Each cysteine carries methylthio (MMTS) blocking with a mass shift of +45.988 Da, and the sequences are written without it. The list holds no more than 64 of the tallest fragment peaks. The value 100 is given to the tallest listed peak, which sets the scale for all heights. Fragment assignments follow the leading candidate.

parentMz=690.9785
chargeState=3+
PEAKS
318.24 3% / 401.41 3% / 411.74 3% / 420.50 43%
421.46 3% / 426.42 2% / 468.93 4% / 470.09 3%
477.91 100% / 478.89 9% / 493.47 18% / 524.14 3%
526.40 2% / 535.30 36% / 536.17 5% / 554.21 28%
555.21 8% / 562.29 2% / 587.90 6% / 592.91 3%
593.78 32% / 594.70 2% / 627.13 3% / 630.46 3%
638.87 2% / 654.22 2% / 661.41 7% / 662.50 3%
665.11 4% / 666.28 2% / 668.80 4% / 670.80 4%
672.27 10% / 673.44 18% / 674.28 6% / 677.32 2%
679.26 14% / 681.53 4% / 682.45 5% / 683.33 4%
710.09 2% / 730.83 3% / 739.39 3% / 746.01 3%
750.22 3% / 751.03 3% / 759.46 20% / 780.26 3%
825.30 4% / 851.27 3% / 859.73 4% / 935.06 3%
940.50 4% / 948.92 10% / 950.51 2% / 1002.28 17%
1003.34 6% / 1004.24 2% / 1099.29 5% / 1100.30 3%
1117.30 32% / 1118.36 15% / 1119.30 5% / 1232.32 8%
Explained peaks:
| m/z | ion |
|---|---|
| 477.91 | y8++ |
| 420.50 | y7++ |
| 535.30 | y9++ |
| 593.78 | y15+++ |
| 1117.30 | b9 |
| 554.21 | y5 |
| 759.46 | b12++ |
| 1002.28 | b8 |
| 1118.36 | b9 M+1 |
| 948.92 | b16++ |
| 555.21 | y5 M+1 |
| 1232.32 | b10 |
| 661.41 | y11++ |
| 1003.34 | b8 M+1 |
| 1099.29 | b9-H2O |
| 739.39 | y12++ |
| 750.22 | b6 |
Interpretation: YESVDRHDDDREPGPQR
Probability correct: 99%
Modifications: none
Molecular formula: C84H127N29O33
Intensity explained: 64%
Bonds covered: 8 of 16
Precursor neutral mass: 2069.914 Da

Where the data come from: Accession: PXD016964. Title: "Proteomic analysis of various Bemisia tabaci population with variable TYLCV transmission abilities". Material from Bemisia tabaci was analysed. Recorded for this sample: material: whole adult insects; medium: cotton seedlings. The proteins underwent trypsin digestion. Instrument for these spectra: LTQ Orbitrap Velos. Fragments were measured at unit resolution, so match them within 0.5 m/z.